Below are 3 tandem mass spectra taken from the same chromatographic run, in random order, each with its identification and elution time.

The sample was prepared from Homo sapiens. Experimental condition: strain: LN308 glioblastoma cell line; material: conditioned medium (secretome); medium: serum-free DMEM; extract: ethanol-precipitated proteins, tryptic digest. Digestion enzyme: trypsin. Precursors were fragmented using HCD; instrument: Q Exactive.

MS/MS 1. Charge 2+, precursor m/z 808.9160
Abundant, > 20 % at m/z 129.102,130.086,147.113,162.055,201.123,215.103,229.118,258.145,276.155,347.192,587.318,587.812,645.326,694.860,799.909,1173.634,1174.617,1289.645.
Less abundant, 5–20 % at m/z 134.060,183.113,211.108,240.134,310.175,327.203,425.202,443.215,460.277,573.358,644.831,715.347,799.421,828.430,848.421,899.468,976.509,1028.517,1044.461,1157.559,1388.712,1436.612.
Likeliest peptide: EVVDPTKC(cam)N(deam)LLAEK, 0.99
Interpreted peaks: y1 = 147.113; y2 = 276.155; y3 = 347.192; y4 = 460.277; y5 = 573.358; y7 = 848.421; y8 = 976.509; y10 = 1174.617; y10++ = 587.812; y11 = 1289.645; y11++ = 645.326; y12 = 1388.712; y12++ = 694.860; b2 = 229.118; b4 = 443.215; b9 = 1044.461; b10 = 1157.559; y1-H2O = 129.102; y1-NH3 = 130.086; y2-H2O = 258.145; b2-H2O = 211.108; b3-H2O = 310.175; b4-H2O = 425.202; a2 = 201.123; precursor-H2O++ = 799.909; int VD = 215.103; int PTK = 327.203; int PTKC(cam)N(deam)L = 715.347
RT (min): 57.8

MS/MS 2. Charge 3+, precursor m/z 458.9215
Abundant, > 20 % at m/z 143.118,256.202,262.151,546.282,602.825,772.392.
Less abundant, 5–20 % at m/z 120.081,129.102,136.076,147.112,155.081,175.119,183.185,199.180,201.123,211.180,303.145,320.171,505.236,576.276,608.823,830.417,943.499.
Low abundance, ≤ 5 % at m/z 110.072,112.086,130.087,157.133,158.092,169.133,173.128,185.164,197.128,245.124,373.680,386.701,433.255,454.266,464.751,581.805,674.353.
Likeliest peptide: (cam)-IIYRPVAGGESR, 0.90
Interpreted peaks: y1 = 175.119; y2 = 262.151; y5 = 505.236; y6 = 576.276; y8 = 772.392; y8++ = 386.701; y9++ = 464.751; y10++ = 546.282; y11++ = 602.825; y1-NH3 = 158.092; y2-NH3 = 245.124; a1 = 143.118; a2 = 256.202; int PV-CO = 169.133; int PV = 197.128; int YR = 320.171; int IYR = 433.255; imm(R-NH3) = 112.086; imm(Y) = 136.076
RT (min): 33.0

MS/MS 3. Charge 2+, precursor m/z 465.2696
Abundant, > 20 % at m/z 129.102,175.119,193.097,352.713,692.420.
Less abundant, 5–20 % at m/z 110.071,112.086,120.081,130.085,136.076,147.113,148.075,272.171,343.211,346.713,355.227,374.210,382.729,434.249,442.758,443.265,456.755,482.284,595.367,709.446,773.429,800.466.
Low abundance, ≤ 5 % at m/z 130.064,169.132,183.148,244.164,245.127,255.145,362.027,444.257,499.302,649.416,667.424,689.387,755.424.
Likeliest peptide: (cam)-YPIRAPR, 0.85
Interpreted peaks: y1 = 175.119; y2 = 272.171; y3 = 343.211; y4 = 499.302; y6 = 709.446; y6++ = 355.227; b6 = 755.424; y2-NH3 = 255.145; y4-NH3 = 482.284; y5-NH3 = 595.367; y6-NH3 = 692.420; y6-NH3++ = 346.713; a1 = 193.097; precursor-NH3++ = 456.755; imm(R-NH3) = 112.086; imm(Y) = 136.076
RT (min): 18.9